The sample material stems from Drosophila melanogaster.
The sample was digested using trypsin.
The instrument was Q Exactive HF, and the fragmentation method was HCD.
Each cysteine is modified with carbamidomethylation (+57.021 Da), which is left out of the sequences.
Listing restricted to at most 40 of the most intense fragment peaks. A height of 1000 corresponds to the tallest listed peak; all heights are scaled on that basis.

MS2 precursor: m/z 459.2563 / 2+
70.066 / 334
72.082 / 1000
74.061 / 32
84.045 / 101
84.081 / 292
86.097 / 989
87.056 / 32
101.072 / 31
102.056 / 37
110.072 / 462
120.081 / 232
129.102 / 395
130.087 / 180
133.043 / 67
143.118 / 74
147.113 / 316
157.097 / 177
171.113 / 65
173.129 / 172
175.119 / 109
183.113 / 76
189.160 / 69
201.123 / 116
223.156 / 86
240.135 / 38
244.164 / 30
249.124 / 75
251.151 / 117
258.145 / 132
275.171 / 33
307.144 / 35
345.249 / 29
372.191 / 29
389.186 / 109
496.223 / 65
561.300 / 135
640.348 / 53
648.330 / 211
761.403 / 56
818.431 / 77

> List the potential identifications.
VGLSTANQK (very strong, 99%)

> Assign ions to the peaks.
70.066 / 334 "n/a"
72.082 / 1000 "imm(V)"
74.061 / 32 "imm(T)"
84.045 / 101 "imm(Q-NH3)"
84.081 / 292 "imm(K-NH3)"
86.097 / 989 "imm(L/I)"
87.056 / 32 "imm(N)"
101.072 / 31 "imm(Q)"
102.056 / 37 "n/a"
110.072 / 462 "n/a"
120.081 / 232 "n/a"
129.102 / 395 "a2"
130.087 / 180 "y1-NH3"
133.043 / 67 "n/a"
143.118 / 74 "internal GL-CO"
147.113 / 316 "y1"
157.097 / 177 "b2"
171.113 / 65 "internal GL"
173.129 / 172 "internal LS-CO"
175.119 / 109 "n/a"
183.113 / 76 "internal LS-H2O"
189.160 / 69 "n/a"
201.123 / 116 "internal LS"
223.156 / 86 "n/a"
240.135 / 38 "n/a"
244.164 / 30 "n/a"
249.124 / 75 "n/a"
251.151 / 117 "n/a"
258.145 / 132 "y2-NH3"
275.171 / 33 "y2"
307.144 / 35 "n/a"
345.249 / 29 "n/a"
372.191 / 29 "y3-NH3"
389.186 / 109 "n/a"
496.223 / 65 "n/a"
561.300 / 135 "y5"
640.348 / 53 "n/a"
648.330 / 211 "y6"
761.403 / 56 "n/a"
818.431 / 77 "y8"

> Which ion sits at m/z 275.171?
m/z 275.171: y2, the last 2 residues (QK), charge 1+.

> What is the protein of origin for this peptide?
FI07842p (CG31937-RA, B5RJP0), residues 263 to 271; the same sequence is also encoded elsewhere (other genes: 2).

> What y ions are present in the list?
y1, y2, y5, y6 and y8.